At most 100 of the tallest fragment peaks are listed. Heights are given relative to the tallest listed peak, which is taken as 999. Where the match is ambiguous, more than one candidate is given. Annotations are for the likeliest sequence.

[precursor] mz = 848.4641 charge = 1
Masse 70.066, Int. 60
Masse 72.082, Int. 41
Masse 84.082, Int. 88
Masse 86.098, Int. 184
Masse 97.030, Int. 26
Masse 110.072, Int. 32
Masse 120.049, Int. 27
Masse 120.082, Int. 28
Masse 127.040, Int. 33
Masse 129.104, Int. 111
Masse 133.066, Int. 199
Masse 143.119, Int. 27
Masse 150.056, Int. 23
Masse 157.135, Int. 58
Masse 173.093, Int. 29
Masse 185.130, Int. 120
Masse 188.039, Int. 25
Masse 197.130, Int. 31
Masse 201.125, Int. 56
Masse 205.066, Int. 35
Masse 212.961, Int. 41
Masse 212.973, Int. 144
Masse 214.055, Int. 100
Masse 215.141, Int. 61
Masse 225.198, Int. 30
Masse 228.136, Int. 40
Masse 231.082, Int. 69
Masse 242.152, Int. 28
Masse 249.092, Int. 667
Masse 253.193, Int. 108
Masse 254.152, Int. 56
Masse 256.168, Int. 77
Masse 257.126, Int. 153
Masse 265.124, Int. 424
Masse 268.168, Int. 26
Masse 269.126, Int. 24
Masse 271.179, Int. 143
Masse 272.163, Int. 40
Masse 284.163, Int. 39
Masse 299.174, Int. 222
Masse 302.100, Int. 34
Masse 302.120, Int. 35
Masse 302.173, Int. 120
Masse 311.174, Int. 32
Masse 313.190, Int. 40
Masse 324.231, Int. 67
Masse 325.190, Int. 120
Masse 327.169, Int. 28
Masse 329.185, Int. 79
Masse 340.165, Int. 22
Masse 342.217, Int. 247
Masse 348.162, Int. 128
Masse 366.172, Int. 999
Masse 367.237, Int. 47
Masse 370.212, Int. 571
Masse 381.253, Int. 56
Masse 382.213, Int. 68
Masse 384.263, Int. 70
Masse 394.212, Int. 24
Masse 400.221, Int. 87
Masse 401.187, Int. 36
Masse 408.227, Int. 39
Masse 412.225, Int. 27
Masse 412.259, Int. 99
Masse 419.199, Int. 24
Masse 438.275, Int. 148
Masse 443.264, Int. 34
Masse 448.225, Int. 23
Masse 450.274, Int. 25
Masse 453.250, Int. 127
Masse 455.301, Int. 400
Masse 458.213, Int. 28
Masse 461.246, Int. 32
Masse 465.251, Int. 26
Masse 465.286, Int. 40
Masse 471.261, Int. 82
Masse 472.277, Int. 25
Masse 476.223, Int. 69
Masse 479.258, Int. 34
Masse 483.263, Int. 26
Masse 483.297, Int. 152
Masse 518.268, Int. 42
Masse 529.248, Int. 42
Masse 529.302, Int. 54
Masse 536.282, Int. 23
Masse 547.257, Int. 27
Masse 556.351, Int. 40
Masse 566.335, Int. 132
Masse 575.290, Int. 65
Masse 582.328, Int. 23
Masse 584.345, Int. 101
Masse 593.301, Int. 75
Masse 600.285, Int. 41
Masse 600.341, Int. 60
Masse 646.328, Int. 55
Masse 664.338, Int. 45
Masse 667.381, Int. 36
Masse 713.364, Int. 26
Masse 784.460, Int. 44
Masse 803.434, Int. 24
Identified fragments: 265.124: y2 +M(ox)V | 366.172: y3 +T | 479.258: y4 +I | 536.282: y5 +G | 593.301: y6 +G | 664.338: y7 +A | 185.130: b2 +AL | 256.168: b3 +A | 313.190: b4 +G | 370.212: b5 +G | 483.297: b6 +I | 584.345: b7 +T | 201.125: y2-CH4SO | 302.173: y3-CH4SO | 348.162: y3-H2O | 461.246: y4-H2O | 472.277: y5-CH4SO | 518.268: y5-H2O | 529.302: y6-CH4SO | 575.290: y6-H2O | 600.341: y7-CH4SO | 646.328: y7-H2O | 465.286: b6-H2O | 566.335: b7-H2O | 667.381: b8-CH4SO | 713.364: b8-H2O | 157.135: a2 | 342.217: a5 | 455.301: a6 | 556.351: a7 | 784.460: precursor-CH4SO | 228.136: int. GGI | 242.152: int. LAG | 254.152: int. GIT-H2O | 272.163: int. GIT | 299.174: int. LAGG | 329.185: int. GGIT | 419.199: int. GITM(ox) | 72.082: imm V | 86.098: imm L/I
Best candidate: ALAGGITM(ox)V
How sure: firm, 99%
Modified residues: oxidation on M8
Elemental formula: C36H65N9O12S
Error: +11.2 ppm
Backbone bonds with an ion: 6 of 8
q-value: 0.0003
Organism: Homo sapiens
Precursor neutral mass: 847.457 Da
Order not shown by the fragments: A1-L2, M8-V9

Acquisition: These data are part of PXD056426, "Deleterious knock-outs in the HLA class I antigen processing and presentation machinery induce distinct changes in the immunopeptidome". The sample originates from Homo sapiens. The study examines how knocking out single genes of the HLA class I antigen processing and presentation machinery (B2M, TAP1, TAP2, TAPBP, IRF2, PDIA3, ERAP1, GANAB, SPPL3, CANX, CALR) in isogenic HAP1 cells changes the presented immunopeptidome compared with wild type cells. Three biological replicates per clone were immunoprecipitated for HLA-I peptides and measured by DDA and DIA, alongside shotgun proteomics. Recorded for this sample: strain: HAP1; material: cultured cells; extract: HLA class I immunopeptides (W6/32 immunoprecipitation). Which protease was used? None; the peptides were measured undigested. Run on Q Exactive HF, fragmented with HCD.